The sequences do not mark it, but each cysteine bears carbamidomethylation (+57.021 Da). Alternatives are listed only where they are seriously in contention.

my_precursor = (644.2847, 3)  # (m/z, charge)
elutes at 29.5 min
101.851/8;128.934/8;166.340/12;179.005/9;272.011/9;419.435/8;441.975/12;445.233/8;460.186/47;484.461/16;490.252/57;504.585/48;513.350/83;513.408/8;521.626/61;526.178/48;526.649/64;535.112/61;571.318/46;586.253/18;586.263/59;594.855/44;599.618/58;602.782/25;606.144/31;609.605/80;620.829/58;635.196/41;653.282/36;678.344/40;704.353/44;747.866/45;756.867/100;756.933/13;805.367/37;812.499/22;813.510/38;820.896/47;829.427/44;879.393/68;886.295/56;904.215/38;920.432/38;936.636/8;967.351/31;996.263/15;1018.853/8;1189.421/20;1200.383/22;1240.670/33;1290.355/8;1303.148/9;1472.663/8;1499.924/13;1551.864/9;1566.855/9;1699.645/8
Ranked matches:
1. SSFS(ph)SDPDESEGIPLKR (confidence 30%)
2. S(ph)SFSSDPDESEGIPLKR (confidence 25%)
3. SS(ph)FSSDPDESEGIPLKR (confidence 20%)
4. SSFSS(ph)DPDESEGIPLKR (confidence 10%)
The fragments leave the site open.
Source protein: Isoform Short of Proliferation marker protein Ki-67 (MKI67, P46013-2); Position in protein: 127-143; Observed mass: 1929.832 Da
Identified fragments, taking the likeliest candidate: 513.35: y(4), 586.26: y(15)+++, 620.83: y(11)++, 678.34: y(12)++, 805.37: y(14)++, 812.50: y(7), 1240.67: y(11)

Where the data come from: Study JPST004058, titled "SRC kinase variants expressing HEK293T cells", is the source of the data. The analysed material came from Homo sapiens. The sample: strain: HEK293T; material: cell lysate; extract: TiO2 phosphopeptide enrichment. Digestion of the proteins employed trypsin.